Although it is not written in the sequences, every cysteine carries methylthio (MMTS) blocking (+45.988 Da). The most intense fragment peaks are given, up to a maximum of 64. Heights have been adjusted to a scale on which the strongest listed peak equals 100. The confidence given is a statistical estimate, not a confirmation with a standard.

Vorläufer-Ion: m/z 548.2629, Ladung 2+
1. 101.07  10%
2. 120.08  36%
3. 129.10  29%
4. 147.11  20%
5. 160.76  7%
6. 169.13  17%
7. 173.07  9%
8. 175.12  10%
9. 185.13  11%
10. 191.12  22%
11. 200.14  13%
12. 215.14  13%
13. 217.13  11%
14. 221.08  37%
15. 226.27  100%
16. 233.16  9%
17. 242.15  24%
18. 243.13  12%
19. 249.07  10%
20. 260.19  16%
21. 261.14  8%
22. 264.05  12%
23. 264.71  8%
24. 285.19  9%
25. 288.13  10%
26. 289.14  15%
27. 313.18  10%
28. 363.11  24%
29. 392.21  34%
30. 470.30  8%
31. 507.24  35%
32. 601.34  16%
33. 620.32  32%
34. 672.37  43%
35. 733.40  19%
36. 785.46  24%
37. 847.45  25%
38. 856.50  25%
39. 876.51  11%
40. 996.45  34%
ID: VCNLIDSGTK (very high)
Mods: only the fixed ones | Elemental formula: C44H78N12O16S2 | Calculated mass: 1094.5100 Da | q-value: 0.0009 | From protein: Methylmalonate-semialdehyde/malonate-semialdehyde dehydrogenase [acylating], mitochondrial (ALDH6A1, Q02252) | Position in protein: 367-376 | Organism: Homo sapiens | Observed mass: 1094.511 Da
Matched peaks: 147.11 (y1), 392.21 (y4), 507.24 (y5), 620.32 (y6), 733.40 (y7), 847.45 (y8), 996.45 (y9), 249.07 (b2), 363.11 (b3), 129.10 (y1-H2O), 221.08 (a2)

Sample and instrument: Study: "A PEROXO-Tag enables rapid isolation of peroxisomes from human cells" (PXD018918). Sample: Homo sapiens. Recorded for this sample: strain: HEK293T; material: whole-cell lysate; extract: none (whole-cell digest); pool: Control-PEROXO and HA-PEROXO cells combined, high pH fractionated. Digestion protease: trypsin. Data acquired on Q Exactive HF-X.